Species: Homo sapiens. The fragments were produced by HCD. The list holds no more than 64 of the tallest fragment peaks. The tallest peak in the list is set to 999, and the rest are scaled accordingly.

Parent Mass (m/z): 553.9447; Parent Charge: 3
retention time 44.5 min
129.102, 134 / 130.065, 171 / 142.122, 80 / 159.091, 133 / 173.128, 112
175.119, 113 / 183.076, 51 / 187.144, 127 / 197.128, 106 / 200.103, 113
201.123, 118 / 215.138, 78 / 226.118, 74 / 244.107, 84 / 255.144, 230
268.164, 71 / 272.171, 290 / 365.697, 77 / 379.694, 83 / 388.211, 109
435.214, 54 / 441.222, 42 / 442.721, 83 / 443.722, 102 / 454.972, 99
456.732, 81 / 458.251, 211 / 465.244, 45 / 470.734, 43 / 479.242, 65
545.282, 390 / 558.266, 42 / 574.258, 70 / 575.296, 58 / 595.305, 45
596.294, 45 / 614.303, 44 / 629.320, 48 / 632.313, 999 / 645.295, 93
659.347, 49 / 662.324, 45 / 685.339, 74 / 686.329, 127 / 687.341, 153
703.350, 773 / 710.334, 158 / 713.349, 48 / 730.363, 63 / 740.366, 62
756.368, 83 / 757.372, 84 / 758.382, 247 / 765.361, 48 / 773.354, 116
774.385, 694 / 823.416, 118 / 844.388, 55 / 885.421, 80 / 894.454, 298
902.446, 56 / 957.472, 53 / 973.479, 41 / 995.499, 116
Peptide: LSDKGWAQAASSWPR
Conf.: secure
Mods: none
Theoretical neutral mass: 1658.8165 Da
Mass error: -2.5 ppm
Explained intensity: 66%
Cleavages seen: 10 of 14
Assignments:
mz,ion
175.119,y1
272.171,y2
458.251,y3
545.282,y4
632.313,y5
703.350,y6
774.385,y7
902.446,y8
973.479,y9
201.123,b2
687.341,b6
758.382,b7
379.694,b7^2
443.722,b8^2
957.472,b9
479.242,b9^2
255.144,y2-NH3
441.222,y3-NH3
614.303,y5-H2O
685.339,y6-H2O
686.329,y6-NH3
885.421,y8-NH3
442.721,y8-H2O^2
765.361,y14-NH3^2
740.366,b7-H2O
435.214,b8-NH3^2
173.128,a2
659.347,a6
200.103,int(AQ)
244.107,int(GW)
159.091,Imm-W